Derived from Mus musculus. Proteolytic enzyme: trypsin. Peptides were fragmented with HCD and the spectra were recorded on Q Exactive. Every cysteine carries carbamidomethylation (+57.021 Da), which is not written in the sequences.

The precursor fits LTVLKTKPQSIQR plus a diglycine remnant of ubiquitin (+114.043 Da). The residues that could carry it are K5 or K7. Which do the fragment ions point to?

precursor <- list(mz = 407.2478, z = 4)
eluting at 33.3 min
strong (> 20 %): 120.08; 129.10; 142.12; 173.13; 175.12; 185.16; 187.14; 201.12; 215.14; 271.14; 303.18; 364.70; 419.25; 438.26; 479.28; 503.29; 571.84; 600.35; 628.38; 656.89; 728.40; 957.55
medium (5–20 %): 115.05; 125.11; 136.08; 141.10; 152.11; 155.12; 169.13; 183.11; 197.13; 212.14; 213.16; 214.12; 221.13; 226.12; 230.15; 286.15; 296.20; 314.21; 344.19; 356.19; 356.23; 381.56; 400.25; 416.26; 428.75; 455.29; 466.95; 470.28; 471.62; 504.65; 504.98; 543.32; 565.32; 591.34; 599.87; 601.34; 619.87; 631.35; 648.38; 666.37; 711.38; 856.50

The modification sits at K5, so the peptide is LTVLK(gg)TKPQSIQR. The signal assigned to y7++ at 428.75, y8++ at 479.28 and y8 at 957.55 is compatible with K5 and not with K7.

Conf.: 99%
Fragment assignments: 173.13 internal TV-CO | 175.12 y1 | 183.11 internal TV-H2O | 185.16 internal VL-CO | 187.14 a2 | 197.13 b2-H2O | 201.12 internal TV | 212.14 internal TK-H2O | 213.16 internal VL | 215.14 b2 | 226.12 internal PQ | 230.15 internal TK | 286.15 y2-NH3 | 296.20 b3-H2O | 303.18 y2 | 314.21 b3 | 344.19 internal K(gg)T | 356.19 y6-NH3++ | 356.23 internal LK(gg) | 364.70 y6++ | 416.26 y3 | 428.75 y7++ | 438.26 y10+++ | 455.29 internal VLK(gg) | 479.28 y8++ | 503.29 y4 | 591.34 y9-H2O++ | 600.35 y9++ | 631.35 y5 | 648.38 y10-NH3++ | 656.89 y10++ | 711.38 y6-NH3 | 728.40 y6 | 856.50 y7 | 957.55 y8